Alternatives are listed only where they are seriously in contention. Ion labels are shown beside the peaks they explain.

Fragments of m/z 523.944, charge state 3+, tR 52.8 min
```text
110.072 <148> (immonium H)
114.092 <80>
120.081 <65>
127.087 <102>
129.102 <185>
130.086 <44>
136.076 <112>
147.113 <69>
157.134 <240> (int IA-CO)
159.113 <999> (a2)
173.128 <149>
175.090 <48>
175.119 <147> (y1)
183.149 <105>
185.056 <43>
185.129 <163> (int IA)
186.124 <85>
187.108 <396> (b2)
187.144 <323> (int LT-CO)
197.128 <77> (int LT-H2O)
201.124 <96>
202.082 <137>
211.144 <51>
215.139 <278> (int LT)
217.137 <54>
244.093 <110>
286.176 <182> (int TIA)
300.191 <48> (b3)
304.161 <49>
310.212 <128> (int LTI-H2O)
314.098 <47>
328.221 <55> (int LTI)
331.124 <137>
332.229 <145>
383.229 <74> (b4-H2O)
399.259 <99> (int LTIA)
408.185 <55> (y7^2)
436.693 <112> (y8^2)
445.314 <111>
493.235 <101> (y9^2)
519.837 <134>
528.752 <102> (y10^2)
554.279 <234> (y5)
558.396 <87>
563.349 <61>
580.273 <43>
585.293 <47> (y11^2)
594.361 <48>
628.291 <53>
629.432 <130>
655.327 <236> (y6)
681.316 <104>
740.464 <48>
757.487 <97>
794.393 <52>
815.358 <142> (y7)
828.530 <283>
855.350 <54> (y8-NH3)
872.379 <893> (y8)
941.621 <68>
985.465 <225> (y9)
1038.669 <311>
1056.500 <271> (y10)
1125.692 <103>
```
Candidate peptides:
1) SVLTIAIGC(cam)TGGQHR: 0.99
Mods: carbamidomethylation on C9; Elemental formula: C65H112N22O21S; Monoisotopic mass: 1568.8093 Da; Share of listed intensity explained: 61%; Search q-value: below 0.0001; Protein match: Nucleotide-binding protein SMU_1306c (SMU_1306c, Q8DTM7); Position in protein: 247-261; Organism: Streptococcus mutans
Probable second peptide in the scan: ISNESPIAQALIGKK [z=3] - 147.113 [y1]; 201.124 [b2]; 332.229 [y3]; 445.314 [y4]; 558.396 [y5]; 628.291 [b6]; 629.432 [y6]; 828.530 [y8]; 941.621 [y9]; 1038.669 [y10]; 1125.692 [y11]

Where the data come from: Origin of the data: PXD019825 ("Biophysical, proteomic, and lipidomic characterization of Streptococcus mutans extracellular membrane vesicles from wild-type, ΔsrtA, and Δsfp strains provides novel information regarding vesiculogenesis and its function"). Sample organism: Streptococcus mutans serotype C. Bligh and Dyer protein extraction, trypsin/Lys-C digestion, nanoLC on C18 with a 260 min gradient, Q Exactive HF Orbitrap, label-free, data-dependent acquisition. The sample: material: cytoplasmic membrane; medium: Terleckyj defined medium; genotype: wild type. Enzyme used for proteolysis: trypsin. What were the spectra measured on? Q Exactive HF.